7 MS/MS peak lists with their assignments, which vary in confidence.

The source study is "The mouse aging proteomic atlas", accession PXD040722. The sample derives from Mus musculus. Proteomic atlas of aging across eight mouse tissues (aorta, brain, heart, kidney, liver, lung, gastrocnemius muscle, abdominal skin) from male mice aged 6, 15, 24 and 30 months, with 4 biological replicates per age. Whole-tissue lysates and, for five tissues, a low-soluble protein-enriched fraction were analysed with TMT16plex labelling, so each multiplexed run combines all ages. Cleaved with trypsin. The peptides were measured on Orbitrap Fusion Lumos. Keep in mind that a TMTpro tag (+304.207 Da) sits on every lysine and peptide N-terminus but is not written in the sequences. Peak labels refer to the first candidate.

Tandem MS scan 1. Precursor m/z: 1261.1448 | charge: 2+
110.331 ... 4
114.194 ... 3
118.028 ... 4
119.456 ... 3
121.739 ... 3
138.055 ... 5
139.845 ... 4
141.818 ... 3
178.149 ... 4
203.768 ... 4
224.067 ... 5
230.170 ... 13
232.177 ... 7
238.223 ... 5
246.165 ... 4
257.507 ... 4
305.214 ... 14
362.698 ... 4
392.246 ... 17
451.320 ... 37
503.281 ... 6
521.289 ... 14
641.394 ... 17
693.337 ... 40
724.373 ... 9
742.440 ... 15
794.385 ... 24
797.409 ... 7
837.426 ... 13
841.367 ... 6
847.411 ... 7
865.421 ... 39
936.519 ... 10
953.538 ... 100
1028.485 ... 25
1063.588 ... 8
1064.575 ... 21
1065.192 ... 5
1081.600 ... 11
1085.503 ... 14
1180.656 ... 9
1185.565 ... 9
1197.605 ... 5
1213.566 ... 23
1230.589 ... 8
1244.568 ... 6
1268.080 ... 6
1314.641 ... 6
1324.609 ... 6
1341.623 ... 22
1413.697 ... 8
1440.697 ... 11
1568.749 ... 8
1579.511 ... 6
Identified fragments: nothing assigned
Match: unidentified

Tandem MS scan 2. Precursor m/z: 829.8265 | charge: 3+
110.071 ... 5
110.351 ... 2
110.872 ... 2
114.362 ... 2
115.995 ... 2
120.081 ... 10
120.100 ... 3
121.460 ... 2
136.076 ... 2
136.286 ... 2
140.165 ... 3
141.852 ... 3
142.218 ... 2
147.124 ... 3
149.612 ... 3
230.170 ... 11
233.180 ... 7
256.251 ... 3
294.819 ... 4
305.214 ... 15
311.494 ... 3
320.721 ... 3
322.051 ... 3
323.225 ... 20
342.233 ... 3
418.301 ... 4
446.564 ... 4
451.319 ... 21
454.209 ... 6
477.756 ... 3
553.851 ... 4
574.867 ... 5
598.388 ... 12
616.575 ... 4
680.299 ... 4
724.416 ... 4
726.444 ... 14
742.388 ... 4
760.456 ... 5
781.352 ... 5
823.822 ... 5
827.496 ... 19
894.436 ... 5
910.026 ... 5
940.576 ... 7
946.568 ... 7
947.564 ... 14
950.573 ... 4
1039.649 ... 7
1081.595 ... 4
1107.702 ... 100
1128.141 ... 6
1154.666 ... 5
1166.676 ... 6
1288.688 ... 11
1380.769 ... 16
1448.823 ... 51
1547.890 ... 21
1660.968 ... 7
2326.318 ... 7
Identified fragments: nothing assigned
Match: not identified

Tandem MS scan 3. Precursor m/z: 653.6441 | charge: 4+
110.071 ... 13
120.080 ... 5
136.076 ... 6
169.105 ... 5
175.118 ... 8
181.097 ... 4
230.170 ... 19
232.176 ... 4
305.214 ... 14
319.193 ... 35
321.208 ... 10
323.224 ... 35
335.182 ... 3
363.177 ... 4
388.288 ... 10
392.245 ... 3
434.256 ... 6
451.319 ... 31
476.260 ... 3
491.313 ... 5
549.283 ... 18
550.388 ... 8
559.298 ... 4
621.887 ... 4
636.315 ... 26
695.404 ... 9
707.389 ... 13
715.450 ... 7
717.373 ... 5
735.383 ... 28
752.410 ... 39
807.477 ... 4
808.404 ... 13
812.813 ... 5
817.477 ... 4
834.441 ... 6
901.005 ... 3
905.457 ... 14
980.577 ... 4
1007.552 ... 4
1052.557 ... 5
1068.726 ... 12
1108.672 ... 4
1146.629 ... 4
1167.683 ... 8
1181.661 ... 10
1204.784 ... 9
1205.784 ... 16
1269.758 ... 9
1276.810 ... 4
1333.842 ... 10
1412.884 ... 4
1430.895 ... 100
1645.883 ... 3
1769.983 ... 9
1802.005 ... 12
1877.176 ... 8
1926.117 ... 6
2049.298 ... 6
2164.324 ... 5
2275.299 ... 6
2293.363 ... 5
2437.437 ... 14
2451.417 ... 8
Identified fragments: nothing assigned
Match: not identified

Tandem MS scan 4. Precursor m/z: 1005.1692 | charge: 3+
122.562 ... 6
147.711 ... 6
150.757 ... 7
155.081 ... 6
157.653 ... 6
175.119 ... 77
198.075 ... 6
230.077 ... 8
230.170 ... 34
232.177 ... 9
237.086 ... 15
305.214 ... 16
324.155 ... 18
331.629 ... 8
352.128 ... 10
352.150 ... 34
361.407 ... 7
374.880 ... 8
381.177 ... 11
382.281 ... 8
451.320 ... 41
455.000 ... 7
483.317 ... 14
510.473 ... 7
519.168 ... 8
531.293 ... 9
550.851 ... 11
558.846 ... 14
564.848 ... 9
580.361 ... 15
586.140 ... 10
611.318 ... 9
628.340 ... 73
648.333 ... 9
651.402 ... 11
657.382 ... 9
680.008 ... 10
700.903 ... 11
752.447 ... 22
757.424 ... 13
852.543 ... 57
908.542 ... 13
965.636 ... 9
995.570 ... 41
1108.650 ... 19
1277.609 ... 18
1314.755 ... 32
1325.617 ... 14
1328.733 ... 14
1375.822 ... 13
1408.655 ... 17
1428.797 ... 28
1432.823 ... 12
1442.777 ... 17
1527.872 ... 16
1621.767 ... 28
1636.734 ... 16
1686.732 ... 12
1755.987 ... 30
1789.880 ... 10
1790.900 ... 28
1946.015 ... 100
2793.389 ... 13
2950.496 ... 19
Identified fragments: nothing assigned
Match: no peptide assigned

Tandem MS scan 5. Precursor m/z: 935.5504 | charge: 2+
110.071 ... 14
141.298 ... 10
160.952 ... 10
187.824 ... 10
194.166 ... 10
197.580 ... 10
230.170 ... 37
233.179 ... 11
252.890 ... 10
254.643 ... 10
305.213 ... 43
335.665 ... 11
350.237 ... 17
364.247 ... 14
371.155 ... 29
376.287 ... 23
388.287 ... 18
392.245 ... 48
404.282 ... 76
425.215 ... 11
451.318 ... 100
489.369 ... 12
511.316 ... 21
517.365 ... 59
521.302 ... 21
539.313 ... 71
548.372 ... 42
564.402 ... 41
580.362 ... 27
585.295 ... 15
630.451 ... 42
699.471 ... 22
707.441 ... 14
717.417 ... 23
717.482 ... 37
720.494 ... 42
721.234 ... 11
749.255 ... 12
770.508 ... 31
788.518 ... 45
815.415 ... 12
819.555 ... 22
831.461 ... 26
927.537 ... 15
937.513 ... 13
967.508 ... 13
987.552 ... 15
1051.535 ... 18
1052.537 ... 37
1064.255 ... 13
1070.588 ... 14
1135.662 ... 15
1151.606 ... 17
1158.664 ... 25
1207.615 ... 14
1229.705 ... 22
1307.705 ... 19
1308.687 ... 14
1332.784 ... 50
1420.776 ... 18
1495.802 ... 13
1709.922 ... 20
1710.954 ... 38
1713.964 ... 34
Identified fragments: y1 451.318 | y2 564.402 | y4 720.494 | y5 819.555 | y7^2 511.316 | y8 1135.662 | b1 392.245 | b2 539.313 | b7 1051.535 | b9 1207.615 | b2-H2O 521.302 | b4-H2O 717.417 | b5-H2O 831.461 | a1 364.247 | tag ion 305.213
Match: SFPVNSDVGVLK (0.95)
Bonds covered: 9 of 11 | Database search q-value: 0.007

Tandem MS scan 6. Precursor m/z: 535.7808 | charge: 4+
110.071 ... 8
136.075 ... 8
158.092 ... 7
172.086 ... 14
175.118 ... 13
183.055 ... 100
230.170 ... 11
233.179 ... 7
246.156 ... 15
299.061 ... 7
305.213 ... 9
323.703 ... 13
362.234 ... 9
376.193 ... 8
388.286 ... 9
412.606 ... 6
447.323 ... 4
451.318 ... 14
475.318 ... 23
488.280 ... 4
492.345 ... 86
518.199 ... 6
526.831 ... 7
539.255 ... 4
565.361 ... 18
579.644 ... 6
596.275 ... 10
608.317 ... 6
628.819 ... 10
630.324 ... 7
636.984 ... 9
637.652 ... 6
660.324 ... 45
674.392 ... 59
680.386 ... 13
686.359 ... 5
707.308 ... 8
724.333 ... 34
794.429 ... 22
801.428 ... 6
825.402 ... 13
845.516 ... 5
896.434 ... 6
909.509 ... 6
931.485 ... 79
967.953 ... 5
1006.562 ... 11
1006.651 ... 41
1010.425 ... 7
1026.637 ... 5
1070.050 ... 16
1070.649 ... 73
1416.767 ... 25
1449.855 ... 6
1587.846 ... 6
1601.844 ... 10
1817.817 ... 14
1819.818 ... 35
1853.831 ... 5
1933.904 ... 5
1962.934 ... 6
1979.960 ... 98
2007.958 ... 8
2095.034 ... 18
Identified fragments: nothing assigned
Match: unknown

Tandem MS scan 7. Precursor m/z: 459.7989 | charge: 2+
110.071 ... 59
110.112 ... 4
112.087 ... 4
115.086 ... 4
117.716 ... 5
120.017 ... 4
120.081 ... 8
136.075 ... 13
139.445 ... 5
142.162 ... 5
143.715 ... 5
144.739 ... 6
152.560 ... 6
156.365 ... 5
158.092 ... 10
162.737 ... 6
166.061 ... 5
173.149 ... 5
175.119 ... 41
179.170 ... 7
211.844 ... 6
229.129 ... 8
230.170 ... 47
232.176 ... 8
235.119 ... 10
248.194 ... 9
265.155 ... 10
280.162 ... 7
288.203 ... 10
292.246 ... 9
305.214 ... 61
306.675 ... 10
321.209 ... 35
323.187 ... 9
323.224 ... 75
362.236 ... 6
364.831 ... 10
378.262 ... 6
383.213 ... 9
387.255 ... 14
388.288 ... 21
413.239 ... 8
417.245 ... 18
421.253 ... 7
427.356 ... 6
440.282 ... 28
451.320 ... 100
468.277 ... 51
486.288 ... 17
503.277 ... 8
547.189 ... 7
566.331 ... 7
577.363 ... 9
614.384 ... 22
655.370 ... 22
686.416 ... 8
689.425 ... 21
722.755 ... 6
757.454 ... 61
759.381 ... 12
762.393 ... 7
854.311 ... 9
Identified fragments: nothing assigned
Match: no peptide assigned